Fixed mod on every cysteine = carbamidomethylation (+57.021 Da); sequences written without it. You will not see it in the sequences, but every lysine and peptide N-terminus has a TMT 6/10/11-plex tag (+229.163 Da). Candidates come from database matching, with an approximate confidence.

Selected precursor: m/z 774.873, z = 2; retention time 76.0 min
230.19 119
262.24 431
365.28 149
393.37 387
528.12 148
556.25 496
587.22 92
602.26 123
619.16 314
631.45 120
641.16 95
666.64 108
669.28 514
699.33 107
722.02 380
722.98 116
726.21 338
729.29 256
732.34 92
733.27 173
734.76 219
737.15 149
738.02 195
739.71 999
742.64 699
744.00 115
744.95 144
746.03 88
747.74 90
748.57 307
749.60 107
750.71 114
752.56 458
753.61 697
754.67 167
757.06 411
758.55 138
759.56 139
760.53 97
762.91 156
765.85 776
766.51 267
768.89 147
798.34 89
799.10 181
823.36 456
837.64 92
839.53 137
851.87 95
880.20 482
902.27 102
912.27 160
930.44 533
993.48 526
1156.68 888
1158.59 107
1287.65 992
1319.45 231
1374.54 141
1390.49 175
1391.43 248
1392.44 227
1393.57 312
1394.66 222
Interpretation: YYLTCPMESR (confidence 99%)
PTMs: only the fixed ones | Molecular formula: C65[13C]4H106N15[15N]O20S2 | Monoisotopic mass: 1547.7315 Da | Intensity explained: 42% | Cleavages seen: 7 of 9 | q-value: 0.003 | Residues the ladder does not order: T4-C5, P6-M7
Assigned peaks: y2 = 262.24, y5 = 619.16, y7 = 880.20, y8 = 993.48, y9 = 1156.68, b1 = 393.37, b2 = 556.25, b3 = 669.28, b5 = 930.44, b7 = 1158.59, b8 = 1287.65, b9 = 1374.54, y5-NH3 = 602.26, b4-H2O = 752.56, a1 = 365.28, a2 = 528.12, precursor-H2O++ = 765.85

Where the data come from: Sample: Mus musculus. Digestion of the proteins employed trypsin. Fragmentation | CID. Fragment tolerance: 0.5 m/z.